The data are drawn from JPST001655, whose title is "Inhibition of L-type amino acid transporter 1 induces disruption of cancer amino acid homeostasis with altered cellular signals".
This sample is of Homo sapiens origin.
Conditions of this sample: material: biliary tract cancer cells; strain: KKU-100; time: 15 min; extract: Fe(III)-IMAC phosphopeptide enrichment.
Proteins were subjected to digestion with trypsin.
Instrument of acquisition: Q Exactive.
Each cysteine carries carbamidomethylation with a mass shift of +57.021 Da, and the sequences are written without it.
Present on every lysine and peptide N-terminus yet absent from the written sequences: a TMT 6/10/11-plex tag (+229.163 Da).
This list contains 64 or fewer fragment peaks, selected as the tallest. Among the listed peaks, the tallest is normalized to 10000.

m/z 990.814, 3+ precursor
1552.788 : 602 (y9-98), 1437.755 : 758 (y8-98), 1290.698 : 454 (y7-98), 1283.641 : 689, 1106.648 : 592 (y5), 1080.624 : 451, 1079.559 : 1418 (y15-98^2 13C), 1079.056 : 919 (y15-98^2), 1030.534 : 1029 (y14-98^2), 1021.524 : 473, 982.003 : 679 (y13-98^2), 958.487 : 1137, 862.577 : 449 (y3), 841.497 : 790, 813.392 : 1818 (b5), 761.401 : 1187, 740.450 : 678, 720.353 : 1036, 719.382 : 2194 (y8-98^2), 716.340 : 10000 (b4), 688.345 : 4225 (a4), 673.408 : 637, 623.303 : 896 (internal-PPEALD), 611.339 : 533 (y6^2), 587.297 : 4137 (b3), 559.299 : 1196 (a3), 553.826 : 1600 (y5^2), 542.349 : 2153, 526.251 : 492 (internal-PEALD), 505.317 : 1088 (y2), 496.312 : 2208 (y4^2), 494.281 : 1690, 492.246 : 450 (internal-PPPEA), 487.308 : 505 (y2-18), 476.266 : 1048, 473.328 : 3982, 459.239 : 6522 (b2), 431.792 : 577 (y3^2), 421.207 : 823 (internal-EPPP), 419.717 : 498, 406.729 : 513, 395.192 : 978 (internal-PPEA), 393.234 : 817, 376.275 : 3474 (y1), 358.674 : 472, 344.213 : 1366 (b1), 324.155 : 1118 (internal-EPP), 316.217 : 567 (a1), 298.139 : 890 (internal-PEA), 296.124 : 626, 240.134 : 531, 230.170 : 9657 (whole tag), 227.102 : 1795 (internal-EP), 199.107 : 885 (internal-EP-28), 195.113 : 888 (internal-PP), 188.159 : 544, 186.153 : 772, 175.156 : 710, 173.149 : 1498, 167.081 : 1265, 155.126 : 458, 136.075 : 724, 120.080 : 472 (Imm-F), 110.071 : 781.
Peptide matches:
#1 NDQEPPPEALDFS[Phospho]DDEKEK	very strong
Monoisotopic mass: 2969.4152 Da; Explained intensity: 72%; Cleavages seen: 11 of 18; Order taken from the database: P6-S13